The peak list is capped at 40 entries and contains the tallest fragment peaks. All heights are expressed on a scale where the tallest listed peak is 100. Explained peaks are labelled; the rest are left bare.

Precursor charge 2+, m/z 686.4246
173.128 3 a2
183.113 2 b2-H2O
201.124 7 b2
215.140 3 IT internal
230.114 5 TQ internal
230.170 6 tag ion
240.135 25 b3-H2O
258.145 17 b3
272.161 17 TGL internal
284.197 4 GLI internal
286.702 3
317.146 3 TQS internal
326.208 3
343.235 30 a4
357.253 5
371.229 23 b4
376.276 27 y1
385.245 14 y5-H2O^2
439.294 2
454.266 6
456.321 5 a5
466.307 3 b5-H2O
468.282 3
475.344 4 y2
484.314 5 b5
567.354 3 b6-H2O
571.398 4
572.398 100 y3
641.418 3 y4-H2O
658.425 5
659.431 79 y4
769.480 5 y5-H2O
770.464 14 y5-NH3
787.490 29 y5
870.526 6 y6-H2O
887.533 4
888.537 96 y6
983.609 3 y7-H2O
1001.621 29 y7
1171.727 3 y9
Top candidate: VTGLITQSPVK[TMT6plex] (prob. 99%)
Modifications: a TMT 6/10/11-plex tag on K11; Chemical formula: C59[13C]4H111N14[15N]O18; Calculated monoisotopic mass: 1370.8336 Da; Error: +0.8 ppm; Intensity explained: 94%; Taxon: Chlamydomonas reinhardtii; Precursor neutral mass: 1370.835 Da; Residues the ladder does not order: V1-T2

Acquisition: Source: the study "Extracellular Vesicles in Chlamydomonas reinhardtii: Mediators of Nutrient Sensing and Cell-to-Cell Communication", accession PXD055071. Sample organism: Chlamydomonas reinhardtii. Sample details: material: extracellular vesicles from culture medium. Digestion was done with trypsin. Instrument = Orbitrap Fusion; fragmentation = HCD.